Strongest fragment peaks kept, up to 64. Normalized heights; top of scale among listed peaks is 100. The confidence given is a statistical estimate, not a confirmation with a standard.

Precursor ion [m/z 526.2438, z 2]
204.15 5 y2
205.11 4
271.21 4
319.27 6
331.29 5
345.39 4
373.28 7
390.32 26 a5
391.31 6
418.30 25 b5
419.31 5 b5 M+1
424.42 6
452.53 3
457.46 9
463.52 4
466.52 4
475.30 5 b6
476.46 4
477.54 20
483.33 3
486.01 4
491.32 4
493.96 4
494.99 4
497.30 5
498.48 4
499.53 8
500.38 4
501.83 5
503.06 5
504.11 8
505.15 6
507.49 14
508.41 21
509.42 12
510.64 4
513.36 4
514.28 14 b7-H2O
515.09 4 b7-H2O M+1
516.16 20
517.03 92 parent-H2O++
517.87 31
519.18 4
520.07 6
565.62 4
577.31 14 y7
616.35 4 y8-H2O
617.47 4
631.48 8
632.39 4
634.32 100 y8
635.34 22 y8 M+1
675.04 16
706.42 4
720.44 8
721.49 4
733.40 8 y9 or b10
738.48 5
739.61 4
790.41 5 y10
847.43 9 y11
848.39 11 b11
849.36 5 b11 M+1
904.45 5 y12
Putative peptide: FGGGVGGGSGDGK
Certainty: 0.99
Alternatives: -
Mods: none
Mass error: +0.0 ppm
Explained intensity: 53%
Bond coverage: 6 of 12
Neutral mass: 1050.473 Da
Order not fixed by the main ion series: G4-V5, G7-D11, G12-K13

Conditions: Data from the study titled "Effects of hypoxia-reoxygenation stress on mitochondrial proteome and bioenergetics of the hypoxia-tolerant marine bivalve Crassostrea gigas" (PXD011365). Sample from Magallana gigas. The sample: material: gill mitochondria; extract: phosphoprotein-enriched mitochondrial proteins. Cleaved with trypsin. Fragmentation method: CID. Low-resolution MS/MS; allow 0.5 m/z on fragment masses.